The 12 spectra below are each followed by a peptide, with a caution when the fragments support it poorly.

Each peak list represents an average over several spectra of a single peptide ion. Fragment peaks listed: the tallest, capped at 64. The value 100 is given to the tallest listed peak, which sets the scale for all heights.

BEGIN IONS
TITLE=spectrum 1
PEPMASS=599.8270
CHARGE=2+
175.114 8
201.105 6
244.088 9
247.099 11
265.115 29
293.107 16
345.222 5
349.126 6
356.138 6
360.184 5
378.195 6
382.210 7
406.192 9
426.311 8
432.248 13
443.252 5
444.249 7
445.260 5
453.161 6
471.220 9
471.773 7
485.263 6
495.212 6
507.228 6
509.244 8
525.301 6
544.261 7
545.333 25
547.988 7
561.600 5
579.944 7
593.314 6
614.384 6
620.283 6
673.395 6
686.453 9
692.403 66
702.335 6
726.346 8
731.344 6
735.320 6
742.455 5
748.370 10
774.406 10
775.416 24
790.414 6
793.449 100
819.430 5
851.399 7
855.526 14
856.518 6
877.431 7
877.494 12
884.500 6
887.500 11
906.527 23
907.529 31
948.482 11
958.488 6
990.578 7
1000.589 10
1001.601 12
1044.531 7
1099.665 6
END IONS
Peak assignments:
175.114,y1
265.115,a2
293.107,b2
345.222,y3
378.195,a3
406.192,b3
432.248,y4
445.260,y8-17^2+
507.228,b4
545.333,y5
692.403,y6
775.416,y7-18
793.449,y7
906.527,y8
ID: EYLTFLSGIR (very high)

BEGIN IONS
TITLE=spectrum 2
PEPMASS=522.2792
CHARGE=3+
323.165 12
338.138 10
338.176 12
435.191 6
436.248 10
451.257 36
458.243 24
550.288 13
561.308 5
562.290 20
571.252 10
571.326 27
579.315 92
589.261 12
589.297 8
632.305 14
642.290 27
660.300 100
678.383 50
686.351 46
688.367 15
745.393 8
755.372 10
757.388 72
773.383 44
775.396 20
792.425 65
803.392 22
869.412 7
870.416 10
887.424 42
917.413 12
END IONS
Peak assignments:
323.165,internal PPGA
338.138,b3
338.176,y2
435.191,b4
436.248,internal PPGAI
451.257,y3
550.288,internal PPGAIN
561.308,y4-18
562.290,y4-17
571.252,b6-18
579.315,y4
589.261,b6
632.305,a7
642.290,b7-18
660.300,b7
678.383,y5
745.393,a8
755.372,b8-18
773.383,b8
775.396,y6-17
792.425,y6
869.412,b9-18
887.424,b9
ID: EAHPPGAINVQIYR (very high)

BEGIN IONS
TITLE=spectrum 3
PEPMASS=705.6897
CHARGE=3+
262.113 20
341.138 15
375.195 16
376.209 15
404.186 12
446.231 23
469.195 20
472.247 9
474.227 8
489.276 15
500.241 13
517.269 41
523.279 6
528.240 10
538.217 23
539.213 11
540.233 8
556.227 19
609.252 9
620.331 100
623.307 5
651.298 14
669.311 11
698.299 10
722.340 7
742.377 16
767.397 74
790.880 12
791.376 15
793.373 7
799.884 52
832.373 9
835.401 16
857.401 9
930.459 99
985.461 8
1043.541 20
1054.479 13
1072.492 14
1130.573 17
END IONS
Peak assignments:
262.113,b2
341.138,internal PGAD
375.195,b3
376.209,y3
446.231,b4
469.195,internal PGADQ
474.227,internal PFTQ
489.276,a5
500.241,b5-17
517.269,b5
523.279,y4
556.227,internal PGADQS
620.331,y5
742.377,b8
767.397,y6
790.880,y14-18^2+
791.376,y14-17^2+
799.884,y14^2+
835.401,y15^2+
857.401,b9
930.459,y7
985.461,b10
1043.541,y8
1054.479,b11-18
1072.492,b11
1130.573,y9
ID: FNIAAPGADQSIYFPFTQK (very high)

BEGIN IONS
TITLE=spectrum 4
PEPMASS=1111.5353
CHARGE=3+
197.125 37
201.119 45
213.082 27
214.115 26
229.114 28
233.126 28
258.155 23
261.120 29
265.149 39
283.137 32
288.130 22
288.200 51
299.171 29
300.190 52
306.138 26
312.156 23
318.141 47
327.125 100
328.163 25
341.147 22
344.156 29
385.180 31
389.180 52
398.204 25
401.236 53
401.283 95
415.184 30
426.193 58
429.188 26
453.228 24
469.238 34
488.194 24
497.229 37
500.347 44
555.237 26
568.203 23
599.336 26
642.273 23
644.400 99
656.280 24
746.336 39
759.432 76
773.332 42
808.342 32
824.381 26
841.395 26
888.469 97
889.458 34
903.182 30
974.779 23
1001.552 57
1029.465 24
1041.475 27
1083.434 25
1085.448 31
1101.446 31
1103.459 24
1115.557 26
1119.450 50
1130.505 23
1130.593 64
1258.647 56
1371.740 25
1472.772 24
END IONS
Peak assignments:
288.130,b3-18
288.200,y2
300.190,internal SVL
306.138,b3
318.141,internal VAM[+15.9949]
401.283,y3
415.184,internal LEDG
500.347,y4
644.400,y6
759.432,y7
888.469,y8
889.458,y8 isotope
1001.552,y9
1085.448,b10-18
1103.459,b10
1115.557,y20^2+
1130.593,y10
1258.647,y11
1371.740,y12
1472.772,y13
ID: FSAMDSTYSLPDN[+0.9840]VAM[+15.9949]LTLQELEDGSVLLR (moderate); else FSAM[+15.9949]DSTYSLPDN[+0.9840]VAMLTLQELEDGSVLLR (very low)

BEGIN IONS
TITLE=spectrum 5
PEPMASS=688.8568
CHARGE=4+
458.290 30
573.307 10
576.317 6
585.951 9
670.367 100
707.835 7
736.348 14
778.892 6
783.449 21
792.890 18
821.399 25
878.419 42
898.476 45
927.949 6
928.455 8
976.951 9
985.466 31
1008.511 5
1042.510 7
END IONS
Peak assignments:
458.290,y4
576.317,b6
585.951,b18^3+
670.367,y6
707.835,b14^2+
736.348,b15^2+
783.449,y7
792.890,b16^2+
821.399,b17^2+
878.419,b18^2+
898.476,y8
927.949,b19^2+
928.455,b19^2+ isotope
976.951,b20-17^2+
985.466,b20^2+
1008.511,b10
ID: GGKPHVADFVHGPDGLGNVDLPDPTIK (high)

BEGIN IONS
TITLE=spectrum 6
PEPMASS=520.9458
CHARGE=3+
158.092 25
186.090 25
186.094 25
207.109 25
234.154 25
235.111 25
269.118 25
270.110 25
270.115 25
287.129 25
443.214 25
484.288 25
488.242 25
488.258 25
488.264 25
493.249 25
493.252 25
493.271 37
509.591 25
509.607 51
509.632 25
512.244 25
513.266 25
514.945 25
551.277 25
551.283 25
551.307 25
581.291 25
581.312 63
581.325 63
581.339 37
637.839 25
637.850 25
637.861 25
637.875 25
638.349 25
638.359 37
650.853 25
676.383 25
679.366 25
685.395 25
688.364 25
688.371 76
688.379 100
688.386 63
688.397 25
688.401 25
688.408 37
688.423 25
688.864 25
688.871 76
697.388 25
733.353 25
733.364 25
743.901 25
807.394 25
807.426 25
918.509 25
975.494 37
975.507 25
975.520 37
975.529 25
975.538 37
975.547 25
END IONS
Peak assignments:
158.092,a2
186.090,b2
269.118,b3-18
270.110,b3-17
287.129,b3
488.258,y10^2+
514.945,prec-18^3+
581.312,y12^2+
637.850,y13^2+
638.349,y13^2+ isotope
679.366,y14-18^2+
688.379,y14^2+
733.364,y7
743.901,y15-17^2+
918.509,y9
975.507,y10
ID: GQTISVGGKDDVSAVK (high)

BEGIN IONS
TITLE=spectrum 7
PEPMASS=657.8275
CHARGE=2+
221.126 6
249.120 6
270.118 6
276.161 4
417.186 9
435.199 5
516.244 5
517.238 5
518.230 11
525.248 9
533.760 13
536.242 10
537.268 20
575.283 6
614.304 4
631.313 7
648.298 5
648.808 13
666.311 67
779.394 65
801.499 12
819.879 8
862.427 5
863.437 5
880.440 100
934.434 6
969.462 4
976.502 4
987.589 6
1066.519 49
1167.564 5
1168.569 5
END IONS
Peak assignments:
221.126,a2
249.120,b2
276.161,y2
417.186,b3-18
435.199,b3
518.230,b4-18
525.248,y8-17^2+
533.760,y8^2+
536.242,b4
537.268,y4
575.283,y9-18^2+
631.313,b5-18
648.298,y5-18
648.808,prec-18^2+
666.311,y5
779.394,y6
862.427,y7-18
863.437,y7-18 isotope
880.440,y7
1066.519,y8
1167.564,y9
1168.569,y9 isotope
ID: FTWTIENFTR (very high)

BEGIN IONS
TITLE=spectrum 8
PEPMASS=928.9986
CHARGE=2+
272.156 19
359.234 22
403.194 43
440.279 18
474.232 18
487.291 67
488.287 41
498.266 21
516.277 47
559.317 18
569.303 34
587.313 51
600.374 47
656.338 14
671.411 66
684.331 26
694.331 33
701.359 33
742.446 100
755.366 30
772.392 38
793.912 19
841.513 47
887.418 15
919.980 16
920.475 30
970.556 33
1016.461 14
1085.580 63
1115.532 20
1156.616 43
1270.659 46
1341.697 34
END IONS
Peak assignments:
272.156,b3
359.234,y3
403.194,b4
487.291,y4
488.287,a5
498.266,b5-18
516.277,b5
559.317,a6
569.303,b6-18
587.313,b6
600.374,y5
671.411,y6
684.331,b7-17
701.359,b7
742.446,y7
755.366,b8-17
772.392,b8
841.513,y8
887.418,b9
919.980,prec-18^2+
920.475,prec-17^2+
970.556,y9
1016.461,b10
1085.580,y10
1115.532,b11
1156.616,y11
1270.659,y12
1341.697,y13
ID: GTLMLANADEVAAIQALR (very high)

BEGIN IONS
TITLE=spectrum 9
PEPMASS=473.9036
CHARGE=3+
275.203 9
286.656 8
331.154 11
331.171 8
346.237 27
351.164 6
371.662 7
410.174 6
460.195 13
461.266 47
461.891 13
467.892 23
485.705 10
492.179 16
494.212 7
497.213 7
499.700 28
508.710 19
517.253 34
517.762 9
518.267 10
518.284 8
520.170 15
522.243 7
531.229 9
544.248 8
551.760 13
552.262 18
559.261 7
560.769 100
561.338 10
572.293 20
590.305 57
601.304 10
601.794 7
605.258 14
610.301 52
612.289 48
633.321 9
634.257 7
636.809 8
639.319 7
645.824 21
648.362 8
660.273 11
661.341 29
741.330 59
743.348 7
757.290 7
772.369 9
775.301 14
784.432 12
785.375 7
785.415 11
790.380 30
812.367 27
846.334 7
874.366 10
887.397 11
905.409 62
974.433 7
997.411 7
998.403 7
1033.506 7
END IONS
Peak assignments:
275.203,y2
286.656,y5-18^2+
331.154,internal SKD
331.171,y6^2+
346.237,y3
371.662,b7-17^2+
460.195,internal SKDE
461.266,y4
467.892,prec-18^3+
517.253,y9^2+
517.762,y9^2+ isotope
518.267,y9^2+ 2nd isotope
551.760,y10-18^2+
552.262,y10-17^2+
560.769,y10^2+
572.293,y5-18
590.305,y5
601.304,y11-18^2+
601.794,y11-17^2+
610.301,y11^2+
612.289,b6-18
636.809,y12-18^2+
645.824,y12^2+
661.341,y6
741.330,b7-18
772.369,y7-18
790.380,y7
812.367,b8-18
887.397,y8-18
905.409,y8
1033.506,y9
ID: EAVSKDEAEDAKK (very high)

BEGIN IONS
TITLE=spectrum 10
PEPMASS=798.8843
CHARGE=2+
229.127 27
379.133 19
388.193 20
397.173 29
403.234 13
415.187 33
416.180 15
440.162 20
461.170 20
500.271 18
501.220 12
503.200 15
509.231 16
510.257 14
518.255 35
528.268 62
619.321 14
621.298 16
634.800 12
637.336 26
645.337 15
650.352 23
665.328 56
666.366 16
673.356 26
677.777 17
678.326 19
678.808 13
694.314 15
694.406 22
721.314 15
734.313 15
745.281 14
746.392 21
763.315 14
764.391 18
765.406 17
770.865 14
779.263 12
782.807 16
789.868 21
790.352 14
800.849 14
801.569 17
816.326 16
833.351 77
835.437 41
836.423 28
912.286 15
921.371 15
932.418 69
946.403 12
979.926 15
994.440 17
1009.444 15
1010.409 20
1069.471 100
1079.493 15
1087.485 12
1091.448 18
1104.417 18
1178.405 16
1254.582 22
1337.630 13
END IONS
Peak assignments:
397.173,b5-18
415.187,b5
500.271,a6
501.220,y4-17
510.257,b6-18
518.255,y4
528.268,b6
637.336,a7
665.328,b7
745.281,y6-17
746.392,b8-18
764.391,b8
765.406,b8 isotope
789.868,prec-18^2+
790.352,prec-17^2+
816.326,y7-17
833.351,y7
835.437,b9
932.418,y8
1069.471,y9
1079.493,b11
1337.630,y12-17
ID: GGQTALHVAEDDEVR (very high)

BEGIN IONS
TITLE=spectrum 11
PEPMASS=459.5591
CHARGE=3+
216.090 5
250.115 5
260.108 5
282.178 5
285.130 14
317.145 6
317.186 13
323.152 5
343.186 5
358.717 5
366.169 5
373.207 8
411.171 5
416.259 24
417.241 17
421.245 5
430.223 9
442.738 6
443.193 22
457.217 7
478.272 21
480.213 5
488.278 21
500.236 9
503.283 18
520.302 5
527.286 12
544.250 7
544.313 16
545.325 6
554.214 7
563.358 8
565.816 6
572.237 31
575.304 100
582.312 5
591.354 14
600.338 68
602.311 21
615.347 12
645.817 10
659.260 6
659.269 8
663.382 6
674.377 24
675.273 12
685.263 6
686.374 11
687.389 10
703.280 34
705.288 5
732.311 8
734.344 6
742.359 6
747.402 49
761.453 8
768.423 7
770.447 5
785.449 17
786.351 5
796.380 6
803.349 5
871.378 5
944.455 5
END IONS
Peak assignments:
417.241,y3
488.278,y4
544.250,a5
572.237,b5
575.304,y5
674.377,y6
685.263,b6-18
703.280,b6
ID: GTHFEMVSAIER (very high)

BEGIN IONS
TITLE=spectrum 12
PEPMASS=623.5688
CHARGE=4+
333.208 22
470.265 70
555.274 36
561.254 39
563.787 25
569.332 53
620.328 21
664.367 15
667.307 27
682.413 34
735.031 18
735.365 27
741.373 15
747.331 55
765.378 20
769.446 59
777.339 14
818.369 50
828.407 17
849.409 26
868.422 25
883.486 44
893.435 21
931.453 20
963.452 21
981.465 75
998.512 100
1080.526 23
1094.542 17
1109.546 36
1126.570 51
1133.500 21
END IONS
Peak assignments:
333.208,y3
470.265,y4
555.274,y10-17^2+
561.254,b12-17^2+
563.787,y10^2+
569.332,y5
620.328,y11^2+
682.413,y6
769.446,y7
828.407,y16^2+
883.486,y8
893.435,b9
998.512,y9
1109.546,y10-17
1126.570,y10
ID: GDVNSIHIGSGTNIQDNSLVHVSK (high)

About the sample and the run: The sample originates from Zea mays. Fragment ions were generated by CID.